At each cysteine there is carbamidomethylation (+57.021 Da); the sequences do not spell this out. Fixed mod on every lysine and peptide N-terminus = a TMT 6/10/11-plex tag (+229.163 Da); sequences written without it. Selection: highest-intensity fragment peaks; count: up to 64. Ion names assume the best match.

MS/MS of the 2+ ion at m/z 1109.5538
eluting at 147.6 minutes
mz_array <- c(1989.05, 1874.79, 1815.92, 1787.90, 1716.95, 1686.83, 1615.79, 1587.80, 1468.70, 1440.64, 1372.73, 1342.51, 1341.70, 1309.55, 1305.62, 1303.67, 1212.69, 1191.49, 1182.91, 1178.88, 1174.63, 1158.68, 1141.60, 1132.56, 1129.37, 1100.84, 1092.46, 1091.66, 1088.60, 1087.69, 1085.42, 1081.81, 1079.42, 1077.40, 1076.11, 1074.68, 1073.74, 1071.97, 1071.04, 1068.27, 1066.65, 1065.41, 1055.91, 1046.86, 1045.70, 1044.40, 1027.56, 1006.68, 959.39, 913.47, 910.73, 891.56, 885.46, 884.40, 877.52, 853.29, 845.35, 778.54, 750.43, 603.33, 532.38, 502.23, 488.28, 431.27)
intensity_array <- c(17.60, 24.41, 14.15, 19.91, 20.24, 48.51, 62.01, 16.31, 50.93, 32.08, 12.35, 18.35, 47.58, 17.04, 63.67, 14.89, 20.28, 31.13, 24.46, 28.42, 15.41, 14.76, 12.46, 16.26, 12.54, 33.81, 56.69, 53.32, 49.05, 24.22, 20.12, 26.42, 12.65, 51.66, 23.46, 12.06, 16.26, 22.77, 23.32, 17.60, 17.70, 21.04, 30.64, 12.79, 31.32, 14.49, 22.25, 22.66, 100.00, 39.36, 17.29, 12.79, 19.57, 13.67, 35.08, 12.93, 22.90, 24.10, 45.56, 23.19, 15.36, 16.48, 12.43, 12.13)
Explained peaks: {"431.27": "b2", "502.23": "y4", "532.38": "b3", "603.33": "b4", "750.43": "b5", "778.54": "y6", "877.52": "y7", "885.46": "a6", "913.47": "b6", "1027.56": "b7", "1077.40": "y9", "1100.84": "p-H2O^2", "1141.60": "b8", "1174.63": "y10-NH3", "1191.49": "y10", "1212.69": "b9", "1305.62": "y11", "1341.70": "b10", "1342.51": "b10 M+1", "1440.64": "b11", "1468.70": "y12", "1587.80": "b12", "1615.79": "y13", "1686.83": "y14", "1716.95": "b13", "1787.90": "y15", "1815.92": "b14", "1874.79": "y16"}
ID: NSTAFYNNAEVFEVVER [very strong, 99%]
PTMs: only the fixed ones
Formula: C96[13C]4H149N24[15N]O32
Theoretical neutral mass: 2217.0905 Da
Share of listed intensity explained: 49%
Bond coverage: 14 of 16
Protein match: Probable helicase with zinc finger domain (HELZ, P42694)
Protein positions: 914-930
Organism: Homo sapiens
Observed mass: 2217.093 Da

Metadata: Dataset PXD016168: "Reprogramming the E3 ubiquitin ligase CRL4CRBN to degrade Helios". organism=Homo sapiens. Conditions of this sample: run type: fraction series; strain: Jurkat; material: cells; health: T-cell acute lymphoblastic leukemia cell line; time: 4 hours; tmt channels: vehicle (DMSO) x3, ALV1 1 µM, ALV2 1 µM; fraction: 9. Proteins were cut into peptides with trypsin. Note that the data were acquired on Orbitrap Fusion Lumos with CID fragmentation. Fragment m/z values are accurate only to about 0.5.